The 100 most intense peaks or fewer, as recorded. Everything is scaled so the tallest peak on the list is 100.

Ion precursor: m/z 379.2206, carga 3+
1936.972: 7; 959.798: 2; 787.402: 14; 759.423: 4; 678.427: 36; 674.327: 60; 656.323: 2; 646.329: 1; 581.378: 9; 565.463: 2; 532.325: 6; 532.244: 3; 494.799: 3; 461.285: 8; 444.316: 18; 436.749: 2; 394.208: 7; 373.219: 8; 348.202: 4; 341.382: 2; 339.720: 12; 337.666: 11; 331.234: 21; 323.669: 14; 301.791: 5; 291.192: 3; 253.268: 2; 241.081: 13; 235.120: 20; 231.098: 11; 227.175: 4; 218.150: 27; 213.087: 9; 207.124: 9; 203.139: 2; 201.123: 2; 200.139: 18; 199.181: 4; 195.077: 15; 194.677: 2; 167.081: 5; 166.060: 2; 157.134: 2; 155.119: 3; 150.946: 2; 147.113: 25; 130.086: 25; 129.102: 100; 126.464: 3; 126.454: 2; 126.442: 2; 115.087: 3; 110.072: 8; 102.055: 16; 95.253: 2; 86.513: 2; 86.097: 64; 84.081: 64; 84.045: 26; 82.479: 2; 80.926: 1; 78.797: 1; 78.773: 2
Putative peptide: EEAKPHILAK
Confidence: 0.99
Competing matches: -
Chemical formula: C51H86N14O15
Theoretical neutral mass: 1134.6397 Da
Intensity explained: 86%
Bonds covered: 6 of 9
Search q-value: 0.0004
Neutral mass: 1134.640 Da
Assigned peaks:
* 147.113 = y1 +K
* 218.150 = y2 +A
* 331.234 = y3 +L
* 444.316 = y4 +I
* 581.378 = y5 +H
* 291.192 = y5++
* 678.427 = y6 +P
* 339.720 = y6++
* 129.102 = y1-H2O
* 130.086 = y1-NH3
* 200.139 = y2-H2O
* 201.123 = y2-NH3
* 494.799 = y9-H2O++
* 241.081 = b2-H2O
* 674.327 = b6-H2O
* 337.666 = b6-H2O++
* 787.402 = b7-H2O
* 394.208 = b7-H2O++
* 102.055 = a1
* 231.098 = a2
* 373.219 = prec-H2O+++
* 199.181 = int. IL-CO
* 207.124 = int. PH-CO
* 227.175 = int. IL
* 235.120 = int. PH
* 348.202 = int. PHI
* 461.285 = int. PHIL
* 532.325 = int. PHILA
* 84.045 = imm. E-H2O
* 84.081 = imm. K-NH3
* 86.097 = imm. L/I
* 110.072 = imm. H

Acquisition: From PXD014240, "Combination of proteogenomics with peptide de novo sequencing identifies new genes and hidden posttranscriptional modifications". The origin of the sample is Sordaria macrospora. Proteins were subjected to digestion with trypsin.